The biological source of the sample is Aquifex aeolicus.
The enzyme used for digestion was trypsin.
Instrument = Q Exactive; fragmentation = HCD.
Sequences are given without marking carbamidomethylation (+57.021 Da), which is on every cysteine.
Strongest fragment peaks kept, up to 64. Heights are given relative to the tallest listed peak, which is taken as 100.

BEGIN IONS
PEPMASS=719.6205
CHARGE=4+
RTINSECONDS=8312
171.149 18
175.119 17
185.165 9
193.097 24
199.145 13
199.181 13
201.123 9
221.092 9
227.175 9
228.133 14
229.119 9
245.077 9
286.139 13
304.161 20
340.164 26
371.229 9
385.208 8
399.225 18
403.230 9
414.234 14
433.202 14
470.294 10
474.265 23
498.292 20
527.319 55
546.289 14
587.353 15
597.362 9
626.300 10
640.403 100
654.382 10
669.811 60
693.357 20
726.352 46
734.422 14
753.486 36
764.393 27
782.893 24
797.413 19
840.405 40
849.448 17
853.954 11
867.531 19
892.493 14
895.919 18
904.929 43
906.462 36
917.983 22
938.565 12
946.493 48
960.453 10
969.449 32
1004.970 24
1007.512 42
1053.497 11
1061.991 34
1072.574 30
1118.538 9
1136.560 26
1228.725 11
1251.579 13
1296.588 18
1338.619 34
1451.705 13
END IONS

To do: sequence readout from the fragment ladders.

With a charge of 4+, the precursor at m/z 719.6205 amounts to 2874.453 Da as a neutral molecule.

For the y series, read from the C-terminus and start from water plus a proton (19.018):
y1 175.119: +156.101 = R
y2 304.161: +129.042 = E
y3 433.202: +129.041 = E
y4 546.289: +113.087 = L/I
y5 693.357: +147.068 = F
y6 764.393: +71.036 = A
y7 892.493: +128.100 = K
y8 1007.512: +115.019 = D
y9 1136.560: +129.048 = E
y10 1251.579: +115.019 = D
y11 1338.619: +87.040 = S
y12 1451.705: +113.086 = L/I
Delta (MH+ - last y): 1423.76 = a gap, not read here

b ions, from the N-terminus, starting at a proton (1.007):
b 414.234: +413.227 = a gap, not read here
b 527.319: +113.085 = L/I
b 640.403: +113.084 = L/I
b 753.486: +113.083 = L/I
b 867.531: +114.045 = N
b 938.565: +71.034 = A

b 938.565 plus y 1451.705 differs from the neutral mass plus two protons by 486.20 = a gap, not read here

From these steps alone: {413.227}LLLNA{486.20}LSDEDKAFLEER. Each L may be isoleucine.

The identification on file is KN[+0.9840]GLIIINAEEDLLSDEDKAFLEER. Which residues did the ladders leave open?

413.227: KN[+0.9840]GL, 413.227 by calculation
486.20: EEDL, 486.196 by calculation
Peptide mass: 2874.450 Da (calculated).

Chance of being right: 0.95
Annotation:
175.119,y1
199.181,internal LI-28
201.123,internal LS
227.175,internal LI
228.133,internal IN
229.119,internal DL
245.077,internal ED
286.139,internal N[+0.9840]GL
304.161,y2
399.225,internal N[+0.9840]GLI
414.234,b4
433.202,y3
527.319,b5
546.289,y4
626.300,y10(2+)
640.403,b6
669.811,y11(2+)
693.357,y5
726.352,y12(2+)
753.486,b7
764.393,y6
782.893,y13(2+)
840.405,y14(2+)
867.531,b8
892.493,y7
895.919,y15-18(2+)
904.929,y15(2+)
938.565,b9
960.453,y16-18(2+)
969.449,y16(2+)
1004.970,y17(2+)
1007.512,y8
1061.991,y18(2+)
1118.538,y19(2+)
1136.560,y9
1251.579,y10
1338.619,y11
1451.705,y12